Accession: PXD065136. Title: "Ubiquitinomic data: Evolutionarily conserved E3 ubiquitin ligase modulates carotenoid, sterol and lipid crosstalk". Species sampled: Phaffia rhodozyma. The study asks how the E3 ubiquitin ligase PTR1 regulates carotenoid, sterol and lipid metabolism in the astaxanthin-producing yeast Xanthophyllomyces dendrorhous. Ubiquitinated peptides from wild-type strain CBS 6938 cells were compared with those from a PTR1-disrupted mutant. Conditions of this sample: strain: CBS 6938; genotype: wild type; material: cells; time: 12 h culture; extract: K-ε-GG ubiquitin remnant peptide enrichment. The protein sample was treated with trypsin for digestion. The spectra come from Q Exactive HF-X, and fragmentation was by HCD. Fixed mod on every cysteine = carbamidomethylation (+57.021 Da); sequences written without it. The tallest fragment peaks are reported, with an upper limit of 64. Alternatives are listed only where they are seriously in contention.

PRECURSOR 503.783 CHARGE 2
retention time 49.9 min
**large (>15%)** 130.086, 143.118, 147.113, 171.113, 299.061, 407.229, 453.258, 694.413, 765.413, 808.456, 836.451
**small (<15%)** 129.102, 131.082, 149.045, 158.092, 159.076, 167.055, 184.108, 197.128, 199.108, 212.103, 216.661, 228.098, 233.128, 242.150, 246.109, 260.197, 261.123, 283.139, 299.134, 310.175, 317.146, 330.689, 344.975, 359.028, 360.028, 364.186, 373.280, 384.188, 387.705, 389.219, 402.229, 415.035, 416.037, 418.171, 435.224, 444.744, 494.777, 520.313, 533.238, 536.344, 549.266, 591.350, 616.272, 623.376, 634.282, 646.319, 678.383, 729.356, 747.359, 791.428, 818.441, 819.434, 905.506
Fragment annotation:
147.113 → y1 +K
260.197 → y2 +I
373.280 → y3 +L
536.344 → y4 +Y
623.376 → y5 +S
694.413 → y6 +A
808.456 → y7 +N
905.506 → y8 +P
453.258 → y8++
199.108 → b2 +TP
384.188 → b4 +NA
634.282 → b6 +SY
747.359 → b7 +L
129.102 → y1-H2O
130.086 → y1-NH3
791.428 → y7-NH3
444.744 → y8-NH3++
616.272 → b6-H2O
729.356 → b7-H2O
171.113 → a2
494.777 → p-H2O++
283.139 → internal PNA
364.186 → internal SYL
435.224 → internal ASYL
533.238 → internal PNASY
646.319 → internal PNASYL
Likeliest peptide: TPNASYLIK, 99%
Intensity explained: 45%; Protein match: Large ribosomal subunit protein uL11m (A0A0F7SLP1); Protein positions: 74-82; Species: Phaffia rhodozyma; Neutral mass: 1005.551 Da